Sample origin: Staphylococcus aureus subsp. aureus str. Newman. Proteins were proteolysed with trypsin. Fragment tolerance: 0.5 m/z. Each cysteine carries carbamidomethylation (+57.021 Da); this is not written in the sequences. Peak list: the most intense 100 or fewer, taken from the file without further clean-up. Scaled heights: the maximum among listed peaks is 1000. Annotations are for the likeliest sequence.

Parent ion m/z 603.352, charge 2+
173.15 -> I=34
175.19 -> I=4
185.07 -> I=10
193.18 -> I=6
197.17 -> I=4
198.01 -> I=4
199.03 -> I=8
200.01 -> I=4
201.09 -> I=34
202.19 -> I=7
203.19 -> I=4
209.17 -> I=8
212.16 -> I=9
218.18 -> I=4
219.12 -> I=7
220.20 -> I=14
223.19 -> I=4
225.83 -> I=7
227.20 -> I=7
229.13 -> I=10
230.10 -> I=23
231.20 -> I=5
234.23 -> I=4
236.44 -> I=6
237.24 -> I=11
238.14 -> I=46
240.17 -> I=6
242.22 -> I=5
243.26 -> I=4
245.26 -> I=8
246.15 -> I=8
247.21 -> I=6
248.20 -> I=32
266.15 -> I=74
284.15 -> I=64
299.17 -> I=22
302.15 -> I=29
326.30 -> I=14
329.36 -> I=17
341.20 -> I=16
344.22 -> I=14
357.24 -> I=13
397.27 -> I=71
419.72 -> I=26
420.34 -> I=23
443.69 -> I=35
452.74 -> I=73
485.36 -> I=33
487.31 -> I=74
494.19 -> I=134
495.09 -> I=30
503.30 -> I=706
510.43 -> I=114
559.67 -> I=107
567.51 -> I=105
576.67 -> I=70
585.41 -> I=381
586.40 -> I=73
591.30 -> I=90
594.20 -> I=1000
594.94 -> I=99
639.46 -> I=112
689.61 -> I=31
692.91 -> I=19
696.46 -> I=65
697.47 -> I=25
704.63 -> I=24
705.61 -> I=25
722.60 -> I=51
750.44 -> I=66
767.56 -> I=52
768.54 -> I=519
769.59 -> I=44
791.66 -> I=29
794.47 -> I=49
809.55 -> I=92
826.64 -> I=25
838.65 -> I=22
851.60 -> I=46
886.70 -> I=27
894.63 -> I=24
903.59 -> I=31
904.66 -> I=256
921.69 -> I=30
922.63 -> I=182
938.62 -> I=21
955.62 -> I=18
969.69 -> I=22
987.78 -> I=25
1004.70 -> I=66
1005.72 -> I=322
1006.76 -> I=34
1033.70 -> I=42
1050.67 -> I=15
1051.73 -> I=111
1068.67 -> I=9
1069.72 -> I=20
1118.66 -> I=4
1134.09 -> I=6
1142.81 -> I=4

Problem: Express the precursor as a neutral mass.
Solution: It comes to 1204.689 Da, via (m/z − 1.00728) × 2.

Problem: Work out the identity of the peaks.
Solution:
a2: 173.15
b2: 201.09
y2-H2O: 266.15
b3: 302.15
y3: 397.27
b4-H2O: 420.34
y8^2: 503.30
y4: 510.43
b5: 567.51
precursor-H2O^2: 594.20
y5: 639.46
b6: 696.46
b6 13C: 697.47
y6-H2O: 750.44
y6: 768.54
y6 13C: 769.59
b7-H2O: 791.66
b7: 809.55
y7-H2O: 886.70
a8: 894.63
y7: 904.66
b8: 922.63
y8: 1005.72
y8 13C: 1006.76
b9-H2O: 1033.70
b9: 1051.73

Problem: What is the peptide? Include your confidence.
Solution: SLTK(+8)EELIEK(+8)
Confidence in the match: confident